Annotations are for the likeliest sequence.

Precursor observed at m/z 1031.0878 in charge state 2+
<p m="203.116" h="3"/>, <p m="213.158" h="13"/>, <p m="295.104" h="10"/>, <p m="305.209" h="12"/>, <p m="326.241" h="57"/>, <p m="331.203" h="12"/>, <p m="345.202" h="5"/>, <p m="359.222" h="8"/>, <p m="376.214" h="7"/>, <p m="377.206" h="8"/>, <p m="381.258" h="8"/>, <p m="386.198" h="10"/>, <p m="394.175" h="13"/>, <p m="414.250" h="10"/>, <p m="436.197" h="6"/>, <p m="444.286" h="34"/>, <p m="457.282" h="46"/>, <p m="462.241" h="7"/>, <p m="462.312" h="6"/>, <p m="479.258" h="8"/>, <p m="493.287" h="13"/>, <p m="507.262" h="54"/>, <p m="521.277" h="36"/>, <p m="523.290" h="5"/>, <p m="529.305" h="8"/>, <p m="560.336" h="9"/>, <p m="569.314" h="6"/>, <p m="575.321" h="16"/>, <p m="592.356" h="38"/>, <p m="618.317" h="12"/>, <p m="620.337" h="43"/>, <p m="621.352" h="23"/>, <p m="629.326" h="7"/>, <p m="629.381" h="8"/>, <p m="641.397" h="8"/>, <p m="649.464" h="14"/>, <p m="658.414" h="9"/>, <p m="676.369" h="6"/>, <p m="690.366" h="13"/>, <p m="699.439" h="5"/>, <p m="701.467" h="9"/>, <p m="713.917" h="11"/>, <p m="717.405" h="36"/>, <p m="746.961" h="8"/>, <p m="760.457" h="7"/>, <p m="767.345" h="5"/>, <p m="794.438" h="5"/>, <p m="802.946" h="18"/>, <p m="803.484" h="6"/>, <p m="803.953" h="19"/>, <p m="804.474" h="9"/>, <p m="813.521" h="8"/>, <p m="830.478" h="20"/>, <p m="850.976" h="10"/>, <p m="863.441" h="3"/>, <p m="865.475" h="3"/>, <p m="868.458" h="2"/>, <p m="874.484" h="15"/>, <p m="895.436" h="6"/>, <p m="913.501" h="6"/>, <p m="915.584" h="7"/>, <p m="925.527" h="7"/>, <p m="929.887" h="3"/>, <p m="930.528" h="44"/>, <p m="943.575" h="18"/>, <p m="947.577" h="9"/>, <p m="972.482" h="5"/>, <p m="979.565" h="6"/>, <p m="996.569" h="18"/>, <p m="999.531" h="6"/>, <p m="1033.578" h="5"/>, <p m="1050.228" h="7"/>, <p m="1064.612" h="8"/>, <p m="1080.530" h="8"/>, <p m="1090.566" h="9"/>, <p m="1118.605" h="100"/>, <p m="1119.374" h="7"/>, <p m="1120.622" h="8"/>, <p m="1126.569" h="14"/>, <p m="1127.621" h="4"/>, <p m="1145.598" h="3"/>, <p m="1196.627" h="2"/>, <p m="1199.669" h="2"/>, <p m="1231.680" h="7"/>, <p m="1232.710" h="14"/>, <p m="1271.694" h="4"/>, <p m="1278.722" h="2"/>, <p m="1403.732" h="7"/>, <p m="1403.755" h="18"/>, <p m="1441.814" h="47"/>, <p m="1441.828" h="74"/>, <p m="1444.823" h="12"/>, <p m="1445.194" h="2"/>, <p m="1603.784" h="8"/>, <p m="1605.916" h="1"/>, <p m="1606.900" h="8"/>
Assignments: y6 at 658.414, y9 at 930.528, y11 at 1118.605, y12 at 1231.680, y14 at 1441.828, y15(2+) at 802.946, y16(2+) at 868.458, b2 at 213.158, b3 at 326.241, b4 at 457.282, b5 at 620.337, b6 at 717.405, b7 at 830.478, b8 at 943.575, b13 at 1403.755, y6-NH3 at 641.397, y9-NH3 at 913.501, y15-NH3(2+) at 794.438, internal LLMY at 521.277
Shortlist:
1) VLLMYPILSTGNTVIEAVK: 99%
Modified residues: none
Bonds covered: 9 of 18
Protein's organism: Mus musculus
Measured neutral mass: 2060.161 Da

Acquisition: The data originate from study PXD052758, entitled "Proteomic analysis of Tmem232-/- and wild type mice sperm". Sample: Mus musculus. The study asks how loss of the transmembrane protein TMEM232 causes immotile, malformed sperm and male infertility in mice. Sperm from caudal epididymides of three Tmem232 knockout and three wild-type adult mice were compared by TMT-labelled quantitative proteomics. Sample details: material: sperm from caudal epididymis; time: 8 weeks old; multiplexed genotypes: Tmem232 knockout and wild type. enzyme=trypsin. Recorded on timsTOF Pro. Fragments with a clear isotope pattern were recalculated as singly charged ions.